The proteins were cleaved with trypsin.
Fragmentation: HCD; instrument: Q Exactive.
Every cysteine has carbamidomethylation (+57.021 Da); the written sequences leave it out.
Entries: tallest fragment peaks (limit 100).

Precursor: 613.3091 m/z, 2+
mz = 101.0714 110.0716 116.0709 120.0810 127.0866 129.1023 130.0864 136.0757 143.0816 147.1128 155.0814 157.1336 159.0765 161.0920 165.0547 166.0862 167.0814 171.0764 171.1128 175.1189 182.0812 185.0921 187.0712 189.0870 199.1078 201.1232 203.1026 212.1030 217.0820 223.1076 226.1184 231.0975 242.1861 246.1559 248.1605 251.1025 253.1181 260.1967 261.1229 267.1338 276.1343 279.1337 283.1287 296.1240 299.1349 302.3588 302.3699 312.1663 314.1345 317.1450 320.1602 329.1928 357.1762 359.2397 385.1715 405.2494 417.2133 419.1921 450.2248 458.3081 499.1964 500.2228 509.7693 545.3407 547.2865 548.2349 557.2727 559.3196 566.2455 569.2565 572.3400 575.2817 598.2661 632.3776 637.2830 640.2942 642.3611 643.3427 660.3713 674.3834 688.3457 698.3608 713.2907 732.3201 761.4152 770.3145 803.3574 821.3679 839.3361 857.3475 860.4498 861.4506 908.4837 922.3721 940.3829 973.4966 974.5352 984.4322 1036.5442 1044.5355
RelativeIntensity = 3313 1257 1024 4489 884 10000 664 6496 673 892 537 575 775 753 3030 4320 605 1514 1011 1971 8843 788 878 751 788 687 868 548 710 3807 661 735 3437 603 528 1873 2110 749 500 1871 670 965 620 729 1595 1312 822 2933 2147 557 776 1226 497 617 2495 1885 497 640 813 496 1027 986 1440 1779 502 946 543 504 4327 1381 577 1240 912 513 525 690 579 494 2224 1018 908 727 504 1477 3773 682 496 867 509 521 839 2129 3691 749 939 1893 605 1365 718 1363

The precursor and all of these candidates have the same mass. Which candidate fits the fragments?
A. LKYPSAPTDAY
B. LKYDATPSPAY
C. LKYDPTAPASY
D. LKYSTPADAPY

A = LKYPSAPTDAY. How many b and y ions does each candidate match? 11 for A, 8 for B, 6 for C and 8 for D.

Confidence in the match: 0.99
Peak assignments: 136.08 [imm. Y], 182.08 [y1], 242.19 [b2], 253.12 [y2], 296.12 [internal PTD-H2O], 314.13 [internal PTD], 357.18 [internal SAPT], 385.17 [internal APTD], 405.25 [b3], 419.19 [internal YPSA], 548.23 [y5-H2O], 566.25 [y5], 569.26 [internal PSAPTD], 632.38 [a6], 637.28 [y6], 642.36 [b6-H2O], 643.34 [b6-NH3], 660.37 [b6], 803.36 [y8-H2O], 821.37 [y8], 973.50 [b9], 984.43 [y9], 1044.54 [b10]